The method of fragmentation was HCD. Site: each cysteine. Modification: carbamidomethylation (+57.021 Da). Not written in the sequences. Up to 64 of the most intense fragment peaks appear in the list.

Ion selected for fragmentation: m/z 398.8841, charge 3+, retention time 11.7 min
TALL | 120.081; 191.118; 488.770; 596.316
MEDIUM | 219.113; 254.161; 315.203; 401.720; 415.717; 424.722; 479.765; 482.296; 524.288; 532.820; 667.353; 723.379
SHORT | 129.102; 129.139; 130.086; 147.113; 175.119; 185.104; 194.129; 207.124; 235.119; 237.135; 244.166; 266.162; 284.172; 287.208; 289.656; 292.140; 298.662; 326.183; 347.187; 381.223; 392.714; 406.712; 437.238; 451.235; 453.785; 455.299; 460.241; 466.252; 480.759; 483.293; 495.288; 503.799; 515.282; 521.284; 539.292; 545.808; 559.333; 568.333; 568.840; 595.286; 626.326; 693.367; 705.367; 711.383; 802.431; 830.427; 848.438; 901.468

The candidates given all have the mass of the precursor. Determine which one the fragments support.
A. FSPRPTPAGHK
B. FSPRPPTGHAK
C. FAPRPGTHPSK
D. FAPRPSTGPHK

The answer is D. The number of matched b and y ions is 3 for A, 2 for B, 6 for C and 10 for D.

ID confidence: 0.99
Assigned peaks:
F immonium: 120.081
y1-18: 129.102
y1-17: 130.086
y1: 147.113
y3^2: 191.118
int(PH-28): 207.124
b2: 219.113
int(PH): 235.119
int(PR): 254.161
y2-18: 266.162
y2: 284.172
int(GPH): 292.140
y9^3: 326.183
y3: 381.223
y9-18^2: 479.765
y9^2: 488.770
y10-18^2: 515.282
y5-18: 521.284
y10^2: 524.288
y5: 539.292
int(PRPSTG): 596.316
y6: 626.326
y7-18: 705.367
y7: 723.379